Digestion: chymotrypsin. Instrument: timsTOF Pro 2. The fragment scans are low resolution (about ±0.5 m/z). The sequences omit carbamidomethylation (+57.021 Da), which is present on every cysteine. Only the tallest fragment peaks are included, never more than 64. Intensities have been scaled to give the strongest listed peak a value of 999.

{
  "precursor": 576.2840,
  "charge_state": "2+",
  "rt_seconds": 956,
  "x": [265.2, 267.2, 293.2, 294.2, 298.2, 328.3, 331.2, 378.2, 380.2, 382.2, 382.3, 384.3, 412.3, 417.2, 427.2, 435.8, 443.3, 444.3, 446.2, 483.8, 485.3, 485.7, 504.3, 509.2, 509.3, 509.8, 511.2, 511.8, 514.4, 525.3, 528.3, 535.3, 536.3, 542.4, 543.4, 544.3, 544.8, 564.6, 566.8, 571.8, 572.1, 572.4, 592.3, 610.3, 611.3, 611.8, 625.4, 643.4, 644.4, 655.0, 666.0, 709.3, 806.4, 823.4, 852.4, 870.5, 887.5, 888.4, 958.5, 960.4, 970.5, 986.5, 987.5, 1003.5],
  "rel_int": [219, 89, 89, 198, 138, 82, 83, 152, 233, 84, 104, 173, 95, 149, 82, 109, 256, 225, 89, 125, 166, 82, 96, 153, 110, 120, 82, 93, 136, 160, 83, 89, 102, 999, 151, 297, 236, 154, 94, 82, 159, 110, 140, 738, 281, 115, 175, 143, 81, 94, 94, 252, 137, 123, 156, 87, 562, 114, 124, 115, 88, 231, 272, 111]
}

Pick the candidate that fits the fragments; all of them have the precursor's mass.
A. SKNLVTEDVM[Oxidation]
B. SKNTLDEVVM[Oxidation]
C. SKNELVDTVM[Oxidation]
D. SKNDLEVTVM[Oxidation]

Option: A; peptide: SKNLVTEDVM[Oxidation].

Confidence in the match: 99%
Peak labels: {"265.2": "y2", "380.2": "y3", "443.3": "b4", "509.2": "y4", "525.3": "b5-NH3", "542.4": "b5", "543.4": "b5 M+1", "592.3": "y5-H2O", "610.3": "y5", "611.3": "y5 M+1", "625.4": "b6-H2O", "643.4": "b6", "709.3": "y6", "870.5": "b8-NH3", "887.5": "b8", "888.4": "b8 M+1", "986.5": "b9"}